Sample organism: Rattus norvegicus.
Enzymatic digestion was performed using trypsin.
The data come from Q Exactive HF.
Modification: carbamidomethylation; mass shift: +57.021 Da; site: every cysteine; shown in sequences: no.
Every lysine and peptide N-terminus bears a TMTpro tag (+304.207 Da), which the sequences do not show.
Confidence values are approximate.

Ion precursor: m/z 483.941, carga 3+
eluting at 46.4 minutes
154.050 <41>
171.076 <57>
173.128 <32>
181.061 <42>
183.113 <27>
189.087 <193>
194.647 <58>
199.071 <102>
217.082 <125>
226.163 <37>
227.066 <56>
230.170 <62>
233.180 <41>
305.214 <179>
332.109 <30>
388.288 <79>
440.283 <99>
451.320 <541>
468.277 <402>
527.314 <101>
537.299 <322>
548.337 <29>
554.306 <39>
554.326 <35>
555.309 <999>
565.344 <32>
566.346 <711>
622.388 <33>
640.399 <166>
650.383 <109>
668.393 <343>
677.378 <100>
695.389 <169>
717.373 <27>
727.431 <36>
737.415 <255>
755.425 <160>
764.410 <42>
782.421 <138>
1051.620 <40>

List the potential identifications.
YSLSEDK
How sure: firm, 99%

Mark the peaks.
451.32: y1
226.16: y1^2
566.35: y2
695.39: y3
782.42: y4
468.28: b1
555.31: b2
668.39: b3
755.43: b4
548.34: y2-18
677.38: y3-18
764.41: y4-18
537.30: b2-18
650.38: b3-18
737.42: b4-18
440.28: a1
527.31: a2
640.40: a3
727.43: a4
189.09: int. SE-28
199.07: int. SE-18
217.08: int. SE
332.11: int. SED
305.21: cleaved tag